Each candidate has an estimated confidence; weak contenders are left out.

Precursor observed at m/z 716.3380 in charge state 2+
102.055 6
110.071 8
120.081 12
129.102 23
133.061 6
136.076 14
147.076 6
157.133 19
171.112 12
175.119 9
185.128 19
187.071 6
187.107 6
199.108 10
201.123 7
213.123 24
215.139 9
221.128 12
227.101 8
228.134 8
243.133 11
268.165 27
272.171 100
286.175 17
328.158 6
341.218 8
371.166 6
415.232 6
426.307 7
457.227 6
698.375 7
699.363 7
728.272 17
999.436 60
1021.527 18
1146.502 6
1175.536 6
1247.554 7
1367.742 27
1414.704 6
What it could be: {"AITFPEEQEDPR": "strong"}
Calculated mass: 1430.6678 Da
Intensity explained: 57%
Protein match: Protein PRRC1 (Prrc1, Q3UPH1)
Location: 187-198
Species: Mus musculus
Order taken from the database: A1-I2, P5-D10
Annotation:
102.055 6 immonium E
110.071 8 ?
120.081 12 immonium F
129.102 23 ?
133.061 6 ?
136.076 14 ?
147.076 6 ?
157.133 19 a2
171.112 12 ?
175.119 9 y1
185.128 19 b2
187.071 6 ?
187.107 6 ?
199.108 10 internal PE-CO
201.123 7 ?
213.123 24 ?
215.139 9 internal IT
221.128 12 ?
227.101 8 internal PE
228.134 8 ?
243.133 11 ?
268.165 27 b3-H2O
272.171 100 y2
286.175 17 b3
328.158 6 ?
341.218 8 ?
371.166 6 ?
415.232 6 b4-H2O
426.307 7 ?
457.227 6 ?
698.375 7 ?
699.363 7 ?
728.272 17 internal PEEQED
999.436 60 y8
1021.527 18 ?
1146.502 6 y9
1175.536 6 ?
1247.554 7 y10
1367.742 27 ?
1414.704 6 ?

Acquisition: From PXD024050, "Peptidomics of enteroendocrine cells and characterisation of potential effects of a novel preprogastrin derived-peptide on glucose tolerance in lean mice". The biological material was derived from Mus musculus. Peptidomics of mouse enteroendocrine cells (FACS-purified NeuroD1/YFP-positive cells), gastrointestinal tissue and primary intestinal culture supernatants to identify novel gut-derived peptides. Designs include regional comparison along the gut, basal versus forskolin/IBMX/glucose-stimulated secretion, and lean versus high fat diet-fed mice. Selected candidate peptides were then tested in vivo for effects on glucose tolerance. No protease was added before measurement. Run on Q Exactive.